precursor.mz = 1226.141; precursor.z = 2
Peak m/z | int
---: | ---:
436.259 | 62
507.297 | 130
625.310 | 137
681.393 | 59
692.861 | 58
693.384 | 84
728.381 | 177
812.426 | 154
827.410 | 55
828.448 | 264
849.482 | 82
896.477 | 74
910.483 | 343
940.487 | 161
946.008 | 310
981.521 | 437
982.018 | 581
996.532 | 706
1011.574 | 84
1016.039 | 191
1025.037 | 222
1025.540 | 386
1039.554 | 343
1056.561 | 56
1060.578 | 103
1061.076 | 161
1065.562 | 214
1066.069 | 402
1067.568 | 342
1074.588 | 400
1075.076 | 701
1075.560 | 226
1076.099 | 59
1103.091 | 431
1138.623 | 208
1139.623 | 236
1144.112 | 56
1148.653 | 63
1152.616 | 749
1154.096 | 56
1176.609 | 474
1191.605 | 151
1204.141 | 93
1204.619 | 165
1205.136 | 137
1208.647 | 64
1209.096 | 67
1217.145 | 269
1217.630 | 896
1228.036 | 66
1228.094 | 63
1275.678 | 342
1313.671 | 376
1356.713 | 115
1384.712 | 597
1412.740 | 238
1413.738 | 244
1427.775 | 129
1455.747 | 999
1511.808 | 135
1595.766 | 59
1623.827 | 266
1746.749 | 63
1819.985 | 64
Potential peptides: {"RGQGPETTIVHHAAPAPVAASVGVE": "99%"}
Theoretical neutral mass: 2450.2666 Da; Matched intensity: 82%; Bonds covered: 16 of 24; Protein: Biotin carboxyl carrier protein of acetyl-CoA carboxylase (accB, Q1D0B8); Protein's organism: Myxococcus xanthus; Precursor neutral mass: 2450.267 Da; Peptide ends: one end was not made by the enzyme; Residues whose order the peaks leave open: R1-E6, P15-A16, P17-V18
Matched peaks: 828.45 is y9, 996.53 is y11, 1067.57 is y12, 1138.62 is y13, 1275.68 is y14, 1412.74 is y15, 1511.81 is y16, 625.31 is b6, 827.41 is b8, 940.49 is b9, 1039.55 is b10, 1176.61 is b11, 1313.67 is b12, 1384.71 is b13, 692.86 is b13++, 1455.75 is b14, 728.38 is b14++, 1623.83 is b16, 812.43 is b16++, 1819.99 is b18, 910.48 is b18++, 946.01 is b19++, 981.52 is b20++, 1025.04 is b21++, 1074.59 is b22++, 1103.09 is b23++, 1152.62 is b24++, 1016.04 is b21-H2O++, 1065.56 is b22-H2O++, 1066.07 is b22-NH3++, 1144.11 is b24-NH3++, 1356.71 is a13, 1217.15 is precursor-H2O++, 1217.63 is precursor-NH3++, 436.26 is internal PAPVA, 507.30 is internal PAPVAA, 982.02 is b20++ 13C, 1025.54 is b21++ 13C, 1139.62 is y13 13C, 1413.74 is y15 13C

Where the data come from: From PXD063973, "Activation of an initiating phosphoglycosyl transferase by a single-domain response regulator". The biological source of the sample is Myxococcus xanthus DK 1622. Conditions of this sample: strain: DK1622 background; material: cells. Proteins were proteolysed with trypsin. Instrument: Orbitrap Exploris 480 (fragmentation by HCD).